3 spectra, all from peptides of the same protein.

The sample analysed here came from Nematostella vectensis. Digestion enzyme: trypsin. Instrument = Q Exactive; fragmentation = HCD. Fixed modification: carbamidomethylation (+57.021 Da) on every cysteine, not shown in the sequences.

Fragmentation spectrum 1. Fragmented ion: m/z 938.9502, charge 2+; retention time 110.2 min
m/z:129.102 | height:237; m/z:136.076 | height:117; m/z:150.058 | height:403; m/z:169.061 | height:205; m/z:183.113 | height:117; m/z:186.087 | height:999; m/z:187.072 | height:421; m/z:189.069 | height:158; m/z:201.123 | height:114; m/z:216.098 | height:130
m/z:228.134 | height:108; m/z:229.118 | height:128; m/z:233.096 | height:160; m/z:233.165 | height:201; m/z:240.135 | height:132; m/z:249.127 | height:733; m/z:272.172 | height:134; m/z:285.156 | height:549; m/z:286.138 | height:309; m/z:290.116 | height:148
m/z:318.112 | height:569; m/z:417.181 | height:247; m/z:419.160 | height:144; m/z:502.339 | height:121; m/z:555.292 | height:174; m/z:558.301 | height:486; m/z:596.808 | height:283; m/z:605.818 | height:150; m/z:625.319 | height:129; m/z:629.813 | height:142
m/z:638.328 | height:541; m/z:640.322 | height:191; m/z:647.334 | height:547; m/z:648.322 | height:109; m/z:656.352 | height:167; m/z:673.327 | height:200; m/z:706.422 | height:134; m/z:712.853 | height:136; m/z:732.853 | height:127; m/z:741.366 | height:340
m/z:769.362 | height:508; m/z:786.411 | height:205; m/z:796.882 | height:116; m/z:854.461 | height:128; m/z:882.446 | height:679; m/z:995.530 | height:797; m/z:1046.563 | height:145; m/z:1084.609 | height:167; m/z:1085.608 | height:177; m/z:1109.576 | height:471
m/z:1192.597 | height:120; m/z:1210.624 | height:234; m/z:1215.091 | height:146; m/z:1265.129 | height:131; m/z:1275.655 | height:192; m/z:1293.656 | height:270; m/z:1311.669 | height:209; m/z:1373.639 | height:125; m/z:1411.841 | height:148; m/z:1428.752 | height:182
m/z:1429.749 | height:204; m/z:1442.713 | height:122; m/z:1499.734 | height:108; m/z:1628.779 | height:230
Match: LFNQHELLNTTMGEVM
ID confidence: confident
Not ruled out: none
Interpreted peaks:
m/z:129.102 | height:237 | id:?; m/z:136.076 | height:117 | id:?; m/z:150.058 | height:403 | id:y(1); m/z:169.061 | height:205 | id:int GE-H2O; m/z:183.113 | height:117 | id:?; m/z:186.087 | height:999 | id:?; m/z:187.072 | height:421 | id:int GE; m/z:189.069 | height:158 | id:int MG; m/z:201.123 | height:114 | id:int EV-CO; m/z:216.098 | height:130 | id:int NT
m/z:228.134 | height:108 | id:int LN; m/z:229.118 | height:128 | id:int EV; m/z:233.096 | height:160 | id:int TM; m/z:233.165 | height:201 | id:a(2); m/z:240.135 | height:132 | id:?; m/z:249.127 | height:733 | id:y(2); m/z:272.172 | height:134 | id:?; m/z:285.156 | height:549 | id:?; m/z:286.138 | height:309 | id:?; m/z:290.116 | height:148 | id:int TMG
m/z:318.112 | height:569 | id:int MGE; m/z:417.181 | height:247 | id:y(4)-H2O; m/z:419.160 | height:144 | id:int TMGE; m/z:502.339 | height:121 | id:?; m/z:555.292 | height:174 | id:b(9)^2+; m/z:558.301 | height:486 | id:?; m/z:596.808 | height:283 | id:b(10)-H2O^2+; m/z:605.818 | height:150 | id:b(10)^2+; m/z:625.319 | height:129 | id:?; m/z:629.813 | height:142 | id:?
m/z:638.328 | height:541 | id:?; m/z:640.322 | height:191 | id:b(5); m/z:647.334 | height:547 | id:b(11)-H2O^2+; m/z:648.322 | height:109 | id:?; m/z:656.352 | height:167 | id:?; m/z:673.327 | height:200 | id:?; m/z:706.422 | height:134 | id:?; m/z:712.853 | height:136 | id:b(12)-H2O^2+; m/z:732.853 | height:127 | id:?; m/z:741.366 | height:340 | id:b(13)-H2O^2+
m/z:769.362 | height:508 | id:b(6); m/z:786.411 | height:205 | id:?; m/z:796.882 | height:116 | id:?; m/z:854.461 | height:128 | id:?; m/z:882.446 | height:679 | id:b(7); m/z:995.530 | height:797 | id:b(8); m/z:1046.563 | height:145 | id:?; m/z:1084.609 | height:167 | id:?; m/z:1085.608 | height:177 | id:?; m/z:1109.576 | height:471 | id:b(9)
m/z:1192.597 | height:120 | id:?; m/z:1210.624 | height:234 | id:b(10); m/z:1215.091 | height:146 | id:?; m/z:1265.129 | height:131 | id:?; m/z:1275.655 | height:192 | id:?; m/z:1293.656 | height:270 | id:b(11)-H2O; m/z:1311.669 | height:209 | id:b(11); m/z:1373.639 | height:125 | id:?; m/z:1411.841 | height:148 | id:?; m/z:1428.752 | height:182 | id:?
m/z:1429.749 | height:204 | id:?; m/z:1442.713 | height:122 | id:b(12); m/z:1499.734 | height:108 | id:b(13); m/z:1628.779 | height:230 | id:b(14)

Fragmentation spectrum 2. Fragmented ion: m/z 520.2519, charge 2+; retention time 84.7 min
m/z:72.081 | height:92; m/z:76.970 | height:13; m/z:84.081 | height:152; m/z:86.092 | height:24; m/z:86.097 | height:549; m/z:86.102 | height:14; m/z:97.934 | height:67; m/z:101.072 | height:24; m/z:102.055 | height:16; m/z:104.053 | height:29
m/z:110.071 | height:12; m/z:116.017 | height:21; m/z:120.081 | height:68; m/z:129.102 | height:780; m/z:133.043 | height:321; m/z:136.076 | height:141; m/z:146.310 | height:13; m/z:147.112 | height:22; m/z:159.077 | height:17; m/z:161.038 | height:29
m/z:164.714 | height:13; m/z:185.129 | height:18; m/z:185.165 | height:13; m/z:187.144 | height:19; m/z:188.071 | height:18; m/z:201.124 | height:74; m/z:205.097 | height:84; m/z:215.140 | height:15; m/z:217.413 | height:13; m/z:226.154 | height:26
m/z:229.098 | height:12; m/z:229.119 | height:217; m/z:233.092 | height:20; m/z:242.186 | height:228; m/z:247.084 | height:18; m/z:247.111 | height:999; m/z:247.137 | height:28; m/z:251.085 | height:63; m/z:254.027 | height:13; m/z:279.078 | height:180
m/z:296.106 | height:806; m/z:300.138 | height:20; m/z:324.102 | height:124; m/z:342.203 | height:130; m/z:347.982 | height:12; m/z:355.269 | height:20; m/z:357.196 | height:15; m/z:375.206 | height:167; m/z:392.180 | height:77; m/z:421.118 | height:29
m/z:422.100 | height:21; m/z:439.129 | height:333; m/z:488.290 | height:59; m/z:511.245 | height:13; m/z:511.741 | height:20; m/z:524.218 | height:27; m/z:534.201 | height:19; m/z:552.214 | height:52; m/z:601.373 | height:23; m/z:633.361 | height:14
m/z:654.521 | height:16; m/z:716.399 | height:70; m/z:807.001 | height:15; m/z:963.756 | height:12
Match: CYDLLKPM
ID confidence: confident
Not ruled out: none
Interpreted peaks:
m/z:72.081 | height:92 | id:?; m/z:76.970 | height:13 | id:?; m/z:84.081 | height:152 | id:Imm-K-NH3; m/z:86.092 | height:24 | id:?; m/z:86.097 | height:549 | id:Imm-L/I; m/z:86.102 | height:14 | id:?; m/z:97.934 | height:67 | id:?; m/z:101.072 | height:24 | id:?; m/z:102.055 | height:16 | id:?; m/z:104.053 | height:29 | id:Imm-M
m/z:110.071 | height:12 | id:?; m/z:116.017 | height:21 | id:?; m/z:120.081 | height:68 | id:?; m/z:129.102 | height:780 | id:?; m/z:133.043 | height:321 | id:a(1); m/z:136.076 | height:141 | id:Imm-Y; m/z:146.310 | height:13 | id:?; m/z:147.112 | height:22 | id:?; m/z:159.077 | height:17 | id:?; m/z:161.038 | height:29 | id:?
m/z:164.714 | height:13 | id:?; m/z:185.129 | height:18 | id:?; m/z:185.165 | height:13 | id:?; m/z:187.144 | height:19 | id:?; m/z:188.071 | height:18 | id:?; m/z:201.124 | height:74 | id:int DL-CO; m/z:205.097 | height:84 | id:?; m/z:215.140 | height:15 | id:?; m/z:217.413 | height:13 | id:?; m/z:226.154 | height:26 | id:int KP
m/z:229.098 | height:12 | id:y(2)-H2O; m/z:229.119 | height:217 | id:int DL; m/z:233.092 | height:20 | id:?; m/z:242.186 | height:228 | id:int LK; m/z:247.084 | height:18 | id:?; m/z:247.111 | height:999 | id:y(2); m/z:247.137 | height:28 | id:?; m/z:251.085 | height:63 | id:?; m/z:254.027 | height:13 | id:?; m/z:279.078 | height:180 | id:?
m/z:296.106 | height:806 | id:a(2); m/z:300.138 | height:20 | id:?; m/z:324.102 | height:124 | id:b(2); m/z:342.203 | height:130 | id:int DLL; m/z:347.982 | height:12 | id:?; m/z:355.269 | height:20 | id:int LLK; m/z:357.196 | height:15 | id:y(3)-H2O; m/z:375.206 | height:167 | id:y(3); m/z:392.180 | height:77 | id:int YDL; m/z:421.118 | height:29 | id:b(3)-H2O
m/z:422.100 | height:21 | id:?; m/z:439.129 | height:333 | id:b(3); m/z:488.290 | height:59 | id:y(4); m/z:511.245 | height:13 | id:precursor-H2O^2+; m/z:511.741 | height:20 | id:precursor-NH3^2+; m/z:524.218 | height:27 | id:a(4); m/z:534.201 | height:19 | id:b(4)-H2O; m/z:552.214 | height:52 | id:b(4); m/z:601.373 | height:23 | id:y(5); m/z:633.361 | height:14 | id:?
m/z:654.521 | height:16 | id:?; m/z:716.399 | height:70 | id:y(6); m/z:807.001 | height:15 | id:?; m/z:963.756 | height:12 | id:?

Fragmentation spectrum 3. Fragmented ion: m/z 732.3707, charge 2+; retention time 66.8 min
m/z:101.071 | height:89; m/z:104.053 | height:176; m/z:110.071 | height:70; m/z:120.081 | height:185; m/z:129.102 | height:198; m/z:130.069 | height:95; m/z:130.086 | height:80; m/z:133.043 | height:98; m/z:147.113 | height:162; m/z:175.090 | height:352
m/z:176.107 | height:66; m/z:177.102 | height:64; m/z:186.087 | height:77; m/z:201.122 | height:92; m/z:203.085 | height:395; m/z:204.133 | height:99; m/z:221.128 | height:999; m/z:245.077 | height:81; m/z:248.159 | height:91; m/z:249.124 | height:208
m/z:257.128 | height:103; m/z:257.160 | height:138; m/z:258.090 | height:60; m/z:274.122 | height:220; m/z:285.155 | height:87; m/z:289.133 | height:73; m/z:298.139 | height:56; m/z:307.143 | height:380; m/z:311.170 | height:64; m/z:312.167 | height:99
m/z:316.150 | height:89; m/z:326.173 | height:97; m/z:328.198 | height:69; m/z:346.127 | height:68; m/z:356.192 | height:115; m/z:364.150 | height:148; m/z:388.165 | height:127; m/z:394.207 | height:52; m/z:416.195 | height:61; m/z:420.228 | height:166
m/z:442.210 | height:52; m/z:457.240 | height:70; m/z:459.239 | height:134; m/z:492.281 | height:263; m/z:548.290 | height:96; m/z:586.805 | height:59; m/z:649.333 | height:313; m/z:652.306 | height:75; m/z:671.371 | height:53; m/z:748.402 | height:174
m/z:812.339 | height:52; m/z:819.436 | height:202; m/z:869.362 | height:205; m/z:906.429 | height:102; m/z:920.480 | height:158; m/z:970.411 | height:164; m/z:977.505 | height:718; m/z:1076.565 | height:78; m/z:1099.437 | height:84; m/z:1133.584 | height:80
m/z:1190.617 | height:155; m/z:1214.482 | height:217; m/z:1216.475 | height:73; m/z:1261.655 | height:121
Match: MAAGGVGTAVTQICK
ID confidence: confident
Not ruled out: none
Interpreted peaks:
m/z:101.071 | height:89 | id:Imm-Q; m/z:104.053 | height:176 | id:Imm-M; m/z:110.071 | height:70 | id:?; m/z:120.081 | height:185 | id:?; m/z:129.102 | height:198 | id:y(1)-H2O; m/z:130.069 | height:95 | id:?; m/z:130.086 | height:80 | id:y(1)-NH3; m/z:133.043 | height:98 | id:Imm-C(cam); m/z:147.113 | height:162 | id:y(1); m/z:175.090 | height:352 | id:a(2)
m/z:176.107 | height:66 | id:?; m/z:177.102 | height:64 | id:?; m/z:186.087 | height:77 | id:int AGG; m/z:201.122 | height:92 | id:int VT; m/z:203.085 | height:395 | id:b(2); m/z:204.133 | height:99 | id:?; m/z:221.128 | height:999 | id:?; m/z:245.077 | height:81 | id:?; m/z:248.159 | height:91 | id:?; m/z:249.124 | height:208 | id:?
m/z:257.128 | height:103 | id:?; m/z:257.160 | height:138 | id:?; m/z:258.090 | height:60 | id:?; m/z:274.122 | height:220 | id:b(3); m/z:285.155 | height:87 | id:int AGGV; m/z:289.133 | height:73 | id:y(2)-H2O; m/z:298.139 | height:56 | id:?; m/z:307.143 | height:380 | id:y(2); m/z:311.170 | height:64 | id:?; m/z:312.167 | height:99 | id:?
m/z:316.150 | height:89 | id:?; m/z:326.173 | height:97 | id:?; m/z:328.198 | height:69 | id:?; m/z:346.127 | height:68 | id:?; m/z:356.192 | height:115 | id:?; m/z:364.150 | height:148 | id:?; m/z:388.165 | height:127 | id:b(5); m/z:394.207 | height:52 | id:?; m/z:416.195 | height:61 | id:?; m/z:420.228 | height:166 | id:y(3)
m/z:442.210 | height:52 | id:?; m/z:457.240 | height:70 | id:?; m/z:459.239 | height:134 | id:?; m/z:492.281 | height:263 | id:?; m/z:548.290 | height:96 | id:y(4); m/z:586.805 | height:59 | id:y(12)-H2O^2+; m/z:649.333 | height:313 | id:y(5); m/z:652.306 | height:75 | id:?; m/z:671.371 | height:53 | id:?; m/z:748.402 | height:174 | id:y(6)
m/z:812.339 | height:52 | id:?; m/z:819.436 | height:202 | id:y(7); m/z:869.362 | height:205 | id:?; m/z:906.429 | height:102 | id:?; m/z:920.480 | height:158 | id:y(8); m/z:970.411 | height:164 | id:?; m/z:977.505 | height:718 | id:y(9); m/z:1076.565 | height:78 | id:y(10); m/z:1099.437 | height:84 | id:?; m/z:1133.584 | height:80 | id:y(11)
m/z:1190.617 | height:155 | id:y(12); m/z:1214.482 | height:217 | id:?; m/z:1216.475 | height:73 | id:?; m/z:1261.655 | height:121 | id:y(13)

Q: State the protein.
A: Enoyl reductase (ER) domain-containing protein (NEMVEDRAFT_v1g86996, A7RMP3).

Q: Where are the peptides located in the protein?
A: MAAGGVGTAVTQICK (185-199), CYDLLKPM (261-268), LFNQHELLNTTMGEVM (327-342).

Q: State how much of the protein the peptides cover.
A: 10%, that is 39 of 388 residues.